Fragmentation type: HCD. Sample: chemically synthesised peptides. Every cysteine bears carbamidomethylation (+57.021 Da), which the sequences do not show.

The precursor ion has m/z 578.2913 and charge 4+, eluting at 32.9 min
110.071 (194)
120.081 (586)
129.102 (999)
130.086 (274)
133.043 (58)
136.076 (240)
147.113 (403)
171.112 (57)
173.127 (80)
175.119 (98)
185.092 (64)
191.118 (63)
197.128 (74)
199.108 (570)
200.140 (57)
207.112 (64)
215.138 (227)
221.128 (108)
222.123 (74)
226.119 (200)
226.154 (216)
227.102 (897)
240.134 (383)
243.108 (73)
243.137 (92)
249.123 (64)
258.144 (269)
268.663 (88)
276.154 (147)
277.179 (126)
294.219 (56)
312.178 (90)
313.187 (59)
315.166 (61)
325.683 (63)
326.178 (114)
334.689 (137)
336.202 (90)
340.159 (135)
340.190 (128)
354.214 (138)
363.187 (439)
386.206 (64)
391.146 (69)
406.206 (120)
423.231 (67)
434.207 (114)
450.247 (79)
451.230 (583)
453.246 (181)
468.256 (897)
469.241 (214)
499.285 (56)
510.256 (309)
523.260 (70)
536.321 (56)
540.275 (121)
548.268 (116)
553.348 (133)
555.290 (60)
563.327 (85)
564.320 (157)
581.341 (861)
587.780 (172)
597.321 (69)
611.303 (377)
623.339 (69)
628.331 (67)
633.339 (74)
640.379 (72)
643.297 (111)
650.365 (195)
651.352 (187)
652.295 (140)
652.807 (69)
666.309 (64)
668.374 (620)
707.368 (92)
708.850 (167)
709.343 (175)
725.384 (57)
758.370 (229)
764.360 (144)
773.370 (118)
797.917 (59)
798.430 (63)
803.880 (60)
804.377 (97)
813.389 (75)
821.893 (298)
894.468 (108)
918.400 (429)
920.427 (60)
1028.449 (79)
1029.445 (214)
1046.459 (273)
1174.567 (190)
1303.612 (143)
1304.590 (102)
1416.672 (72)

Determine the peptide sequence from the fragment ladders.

In neutral form, the 4+ precursor at m/z 578.2913 has a mass of 2309.136 Da.

For the y series, read from the C-terminus and start from water plus a proton (19.018):
y1 147.113: +128.095 = K
y2 276.154: +129.041 = E
y3 363.187: +87.033 = S
y4 510.256: +147.069 = F
y5 611.303: +101.047 = T
y6 758.370: +147.067 = F
y7 918.400: +160.030 = C(+57.02)
y8 1046.459: +128.059 = Q
y9 1174.567: +128.108 = K
y10 1303.612: +129.045 = E
What remains between the final y ion and the whole peptide (MH+)? 1006.53 = an open gap

b series, reading in from the N-terminus, initial value a proton (1.007):
b2 226.154: +225.147 = a mass that would fit K + P
b3 354.214: +128.060 = Q
b4 468.256: +114.042 = N
b5 581.341: +113.085 = L/I
b6 668.374: +87.033 = S
b8 894.468: +226.094 = a mass that would fit E + P

Between the cleavages of b 894.468 and y 1303.612, by the precursor mass: 113.07 = L/I

That gives (225.147 Da)QNLS(226.094 Da)LEKQCFTFSEK; these steps do not settle the rest. Read L as L or I.

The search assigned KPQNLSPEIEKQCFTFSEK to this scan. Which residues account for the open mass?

- KP: calculated 225.148, observed 225.147
- PE: calculated 226.095, observed 226.094
The whole peptide comes to 2309.136 Da, against 2309.136 measured.

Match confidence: confident
Matched peaks:
m/z 120.081: Imm-F
m/z 129.102: y1-H2O
m/z 130.086: y1-NH3
m/z 133.043: Imm-C(cam)
m/z 147.113: y1
m/z 185.092: int. SP
m/z 199.108: int. PE-CO
m/z 221.128: int. FT-CO
m/z 226.119: b4-NH3 2+
m/z 226.154: b2
m/z 227.102: int. PE
m/z 243.108: int. QN
m/z 249.123: int. FT
m/z 258.144: y2-H2O
m/z 276.154: y2
m/z 315.166: int. NLS
m/z 325.683: b6-H2O 2+
m/z 326.178: b6-NH3 2+
m/z 334.689: b6 2+
m/z 336.202: b3-H2O
m/z 340.159: int. PQN
m/z 354.214: b3
m/z 363.187: y3
m/z 386.206: int. EKQ
m/z 450.247: b4-H2O
m/z 451.230: b4-NH3
m/z 453.246: int. PQNL
m/z 468.256: b4
m/z 499.285: int. IEKQ
m/z 510.256: y4
m/z 540.275: int. PQNLS
m/z 548.268: y13 3+
m/z 553.348: a5
m/z 563.327: b5-H2O
m/z 564.320: b5-NH3
m/z 581.341: b5
m/z 587.780: y9 2+
m/z 597.321: int. PEIEK
m/z 611.303: y5
m/z 640.379: a6
m/z 643.297: y10-H2O 2+
m/z 650.365: b6-H2O
m/z 651.352: b6-NH3
m/z 652.295: y10 2+
m/z 668.374: b6
m/z 708.850: y11 2+
m/z 725.384: int. PEIEKQ
m/z 758.370: y6
m/z 764.360: y12-H2O 2+
m/z 773.370: y12 2+
m/z 813.389: y13-NH3 2+
m/z 821.893: y13 2+
m/z 894.468: b8
m/z 918.400: y7
m/z 1028.449: y8-H2O
m/z 1029.445: y8-NH3
m/z 1046.459: y8
m/z 1174.567: y9
m/z 1303.612: y10
m/z 1416.672: y11